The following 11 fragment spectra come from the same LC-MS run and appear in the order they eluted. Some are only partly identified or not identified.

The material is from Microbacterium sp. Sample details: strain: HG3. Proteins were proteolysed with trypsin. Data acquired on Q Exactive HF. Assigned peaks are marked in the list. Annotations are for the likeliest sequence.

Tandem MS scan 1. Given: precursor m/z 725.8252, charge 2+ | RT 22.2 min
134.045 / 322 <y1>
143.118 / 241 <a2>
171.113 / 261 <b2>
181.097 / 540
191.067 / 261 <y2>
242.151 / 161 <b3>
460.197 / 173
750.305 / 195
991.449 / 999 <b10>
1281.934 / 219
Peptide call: GLAPHSTPDDPTAGD - 0.90
Modified residues: none
Formula: C60H91N17O25
Mass error: -0.9 ppm
Bonds covered: 5 of 14
From protein: Cytochrome bc1 complex Rieske iron-sulfur subunit (MLI01_10540, A0A4Y4B5W8)
Protein positions: 178-192
Peptide ends: one end was not made by the enzyme

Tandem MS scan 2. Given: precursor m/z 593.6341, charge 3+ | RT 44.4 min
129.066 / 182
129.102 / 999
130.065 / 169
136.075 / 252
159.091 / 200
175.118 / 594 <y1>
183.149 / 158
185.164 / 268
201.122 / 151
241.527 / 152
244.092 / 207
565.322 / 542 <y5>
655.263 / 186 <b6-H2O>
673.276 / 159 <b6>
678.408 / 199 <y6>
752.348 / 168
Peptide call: QQSEEALQDALGPVHR as its M+1 isotope - 0.90
Modified residues: none
Formula: C74H120N24O27
Bonds covered: 4 of 15

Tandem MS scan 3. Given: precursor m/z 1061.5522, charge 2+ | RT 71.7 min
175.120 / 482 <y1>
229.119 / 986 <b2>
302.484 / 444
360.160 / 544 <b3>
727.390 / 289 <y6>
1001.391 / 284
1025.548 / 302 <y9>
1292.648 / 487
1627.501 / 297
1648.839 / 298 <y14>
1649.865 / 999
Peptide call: VEMLPFLHEQAVSITNHR as its M+1 isotope - 0.90
Modified residues: none
Formula: C94H149N27O27S
Bonds covered: 6 of 17

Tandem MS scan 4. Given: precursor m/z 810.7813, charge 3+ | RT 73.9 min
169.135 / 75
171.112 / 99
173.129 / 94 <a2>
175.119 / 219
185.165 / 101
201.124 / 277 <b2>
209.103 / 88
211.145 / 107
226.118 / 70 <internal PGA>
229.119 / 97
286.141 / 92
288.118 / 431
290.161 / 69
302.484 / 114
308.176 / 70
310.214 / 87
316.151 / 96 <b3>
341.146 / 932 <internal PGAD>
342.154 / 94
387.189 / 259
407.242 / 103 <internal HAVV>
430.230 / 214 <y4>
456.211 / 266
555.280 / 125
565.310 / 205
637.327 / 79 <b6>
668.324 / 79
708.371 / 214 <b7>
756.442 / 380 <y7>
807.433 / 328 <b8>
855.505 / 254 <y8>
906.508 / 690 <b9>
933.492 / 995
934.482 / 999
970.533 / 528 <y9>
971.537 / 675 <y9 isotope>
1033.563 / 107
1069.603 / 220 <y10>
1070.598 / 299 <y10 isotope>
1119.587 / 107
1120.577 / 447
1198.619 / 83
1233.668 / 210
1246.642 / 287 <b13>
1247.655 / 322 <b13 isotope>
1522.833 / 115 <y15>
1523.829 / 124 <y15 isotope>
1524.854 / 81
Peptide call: VTDLAHAVVPGADLVDVGLRPGEK as its M+2 isotope - 0.98
Modified residues: none
Formula: C107H178N30O34
Bonds covered: 12 of 23

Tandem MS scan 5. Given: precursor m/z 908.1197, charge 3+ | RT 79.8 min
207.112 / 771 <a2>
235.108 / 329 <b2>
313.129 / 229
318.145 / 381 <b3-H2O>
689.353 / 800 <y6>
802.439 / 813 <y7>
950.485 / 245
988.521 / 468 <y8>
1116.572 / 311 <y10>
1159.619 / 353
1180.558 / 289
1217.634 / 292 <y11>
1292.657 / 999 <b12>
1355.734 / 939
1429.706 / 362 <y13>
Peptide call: YATVTSVARDDLPDTGAWLNAETVR as its M+1 isotope - 0.90
Modified residues: none
Formula: C118H185N33O41
Bonds covered: 7 of 24
From protein: Lipoyl synthase (lipA, A0AAD3X4S4)
Protein positions: 117-141

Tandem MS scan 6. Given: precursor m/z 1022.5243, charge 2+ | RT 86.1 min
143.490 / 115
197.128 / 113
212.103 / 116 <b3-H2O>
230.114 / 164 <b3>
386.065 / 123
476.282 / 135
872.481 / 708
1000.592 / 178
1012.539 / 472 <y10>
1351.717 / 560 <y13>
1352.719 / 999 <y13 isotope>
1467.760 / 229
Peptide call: AGTISFDPELPEAVSGPISR as its M+1 isotope - 0.60

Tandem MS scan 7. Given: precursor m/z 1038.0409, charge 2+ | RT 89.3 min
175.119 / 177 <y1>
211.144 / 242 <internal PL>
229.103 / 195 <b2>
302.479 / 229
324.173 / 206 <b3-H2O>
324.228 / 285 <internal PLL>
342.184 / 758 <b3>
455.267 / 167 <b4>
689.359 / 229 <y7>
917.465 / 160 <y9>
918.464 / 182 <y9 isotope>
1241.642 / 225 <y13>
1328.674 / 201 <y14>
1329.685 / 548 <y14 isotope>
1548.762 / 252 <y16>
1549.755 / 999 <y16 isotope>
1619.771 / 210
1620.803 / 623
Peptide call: MPLLAGYSGPAVLDESGGAIR as its M+1 isotope - 0.90
Modified residues: none
Formula: C91H148N24O29S
Bonds covered: 9 of 20

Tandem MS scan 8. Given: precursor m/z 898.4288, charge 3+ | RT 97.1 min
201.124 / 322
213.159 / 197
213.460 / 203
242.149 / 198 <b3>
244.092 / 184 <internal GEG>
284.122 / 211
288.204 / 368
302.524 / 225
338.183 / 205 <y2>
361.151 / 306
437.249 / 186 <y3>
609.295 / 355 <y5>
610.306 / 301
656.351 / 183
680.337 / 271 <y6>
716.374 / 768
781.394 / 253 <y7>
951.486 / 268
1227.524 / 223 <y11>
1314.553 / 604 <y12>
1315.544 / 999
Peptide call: GAISYVMGEGVTLVSSDDETAGDVYR as its M+2 isotope - 0.90
Modified residues: none
Formula: C114H179N29O44S
Bonds covered: 8 of 25
From protein: Glutamate racemase (murI, A0ACD4BA24)
Protein positions: 191-216

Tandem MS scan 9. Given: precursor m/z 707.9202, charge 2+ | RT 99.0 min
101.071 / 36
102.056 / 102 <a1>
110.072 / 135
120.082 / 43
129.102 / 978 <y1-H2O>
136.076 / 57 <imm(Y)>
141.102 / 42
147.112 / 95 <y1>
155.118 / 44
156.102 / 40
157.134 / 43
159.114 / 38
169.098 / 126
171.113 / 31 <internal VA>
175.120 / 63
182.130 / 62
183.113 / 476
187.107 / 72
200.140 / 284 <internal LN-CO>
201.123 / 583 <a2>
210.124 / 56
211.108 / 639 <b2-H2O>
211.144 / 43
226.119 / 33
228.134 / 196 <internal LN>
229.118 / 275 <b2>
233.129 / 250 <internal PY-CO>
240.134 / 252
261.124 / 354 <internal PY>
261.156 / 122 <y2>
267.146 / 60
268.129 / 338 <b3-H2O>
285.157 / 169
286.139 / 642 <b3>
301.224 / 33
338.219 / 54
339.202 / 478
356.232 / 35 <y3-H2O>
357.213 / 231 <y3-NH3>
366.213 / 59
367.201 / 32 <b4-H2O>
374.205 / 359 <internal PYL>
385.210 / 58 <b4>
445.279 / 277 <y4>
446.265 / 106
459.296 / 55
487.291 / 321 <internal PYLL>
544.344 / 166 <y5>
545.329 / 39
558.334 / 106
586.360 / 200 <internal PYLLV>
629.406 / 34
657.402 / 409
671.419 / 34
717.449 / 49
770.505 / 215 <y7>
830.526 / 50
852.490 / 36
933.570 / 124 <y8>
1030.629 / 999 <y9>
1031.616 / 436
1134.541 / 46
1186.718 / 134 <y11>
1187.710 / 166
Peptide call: Q(deam)VGVPYLLVALNK - 0.60 or QVGVPYLLVALNK as its M+1 isotope - 0.35

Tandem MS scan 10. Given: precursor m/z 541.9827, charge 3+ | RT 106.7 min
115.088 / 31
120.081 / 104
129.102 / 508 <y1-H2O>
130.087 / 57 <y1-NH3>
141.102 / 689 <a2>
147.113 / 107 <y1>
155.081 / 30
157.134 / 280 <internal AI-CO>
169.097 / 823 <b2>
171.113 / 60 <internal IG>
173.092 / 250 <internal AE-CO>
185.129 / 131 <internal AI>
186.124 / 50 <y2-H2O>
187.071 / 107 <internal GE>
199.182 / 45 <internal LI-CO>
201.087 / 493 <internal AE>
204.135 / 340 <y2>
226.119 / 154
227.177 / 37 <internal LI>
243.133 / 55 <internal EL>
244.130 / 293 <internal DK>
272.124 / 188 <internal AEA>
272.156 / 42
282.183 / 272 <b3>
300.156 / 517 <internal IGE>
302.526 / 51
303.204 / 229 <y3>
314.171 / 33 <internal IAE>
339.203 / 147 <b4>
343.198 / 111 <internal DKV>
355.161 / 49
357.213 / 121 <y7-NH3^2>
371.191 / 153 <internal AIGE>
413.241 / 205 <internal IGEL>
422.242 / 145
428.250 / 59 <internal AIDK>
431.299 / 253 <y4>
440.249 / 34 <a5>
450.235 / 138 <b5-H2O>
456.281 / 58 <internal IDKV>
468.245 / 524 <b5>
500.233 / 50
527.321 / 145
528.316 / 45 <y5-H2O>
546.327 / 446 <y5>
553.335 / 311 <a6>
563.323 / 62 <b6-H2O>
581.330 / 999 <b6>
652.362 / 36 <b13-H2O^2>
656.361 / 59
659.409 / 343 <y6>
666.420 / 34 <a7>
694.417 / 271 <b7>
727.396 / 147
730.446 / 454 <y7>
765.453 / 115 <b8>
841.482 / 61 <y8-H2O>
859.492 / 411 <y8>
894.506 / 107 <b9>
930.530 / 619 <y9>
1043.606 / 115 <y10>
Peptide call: PAIGELIAEAIDKVGK - 0.99
Modified residues: none
Formula: C73H126N18O23
Mass error: +1.2 ppm
Bonds covered: 14 of 15
Peptide ends: one end was not made by the enzyme

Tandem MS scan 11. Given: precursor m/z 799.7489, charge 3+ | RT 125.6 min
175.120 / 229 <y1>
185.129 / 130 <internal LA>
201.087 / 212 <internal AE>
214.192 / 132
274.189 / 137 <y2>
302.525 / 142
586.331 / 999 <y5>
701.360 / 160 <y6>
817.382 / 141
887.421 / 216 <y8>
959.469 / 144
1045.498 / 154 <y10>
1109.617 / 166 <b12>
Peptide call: TPVGAVSLLAEAIESAADDPSQVR as its M+1 isotope - 0.90
Modified residues: none
Formula: C102H170N28O38
Bonds covered: 7 of 23